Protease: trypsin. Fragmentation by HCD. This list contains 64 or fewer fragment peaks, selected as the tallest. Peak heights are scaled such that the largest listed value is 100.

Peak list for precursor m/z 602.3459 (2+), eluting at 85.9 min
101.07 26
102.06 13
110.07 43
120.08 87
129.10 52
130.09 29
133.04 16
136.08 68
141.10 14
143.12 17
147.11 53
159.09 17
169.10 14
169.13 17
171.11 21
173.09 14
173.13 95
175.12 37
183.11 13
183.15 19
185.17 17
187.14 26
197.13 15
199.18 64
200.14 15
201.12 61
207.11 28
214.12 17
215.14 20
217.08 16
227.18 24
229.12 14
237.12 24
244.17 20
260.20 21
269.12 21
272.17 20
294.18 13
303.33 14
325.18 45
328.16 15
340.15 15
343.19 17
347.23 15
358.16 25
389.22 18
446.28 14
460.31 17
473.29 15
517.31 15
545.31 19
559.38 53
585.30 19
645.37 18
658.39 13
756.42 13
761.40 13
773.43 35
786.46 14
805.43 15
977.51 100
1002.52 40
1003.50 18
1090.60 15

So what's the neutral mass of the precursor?
Evaluating 2 × (m/z − 1.00728) gives 1202.677 Da.

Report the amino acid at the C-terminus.
It is arginine (R).

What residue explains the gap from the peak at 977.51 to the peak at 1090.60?
The residue mass of leucine or isoleucine (L/I) is 113.08, which matches the gap of 113.09.

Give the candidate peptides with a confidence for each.
ILGFQQATGLR, very strong

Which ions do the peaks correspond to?
101.07: immonium Q | 120.08: immonium F | 175.12: y1 | 199.18: a2 | 227.18: b2 | 328.16: QQA internal | 343.19: ATGL internal | 517.31: y5 | 645.37: y6 | 773.43: y7 | 977.51: y9 | 1090.60: y10

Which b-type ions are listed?
b2.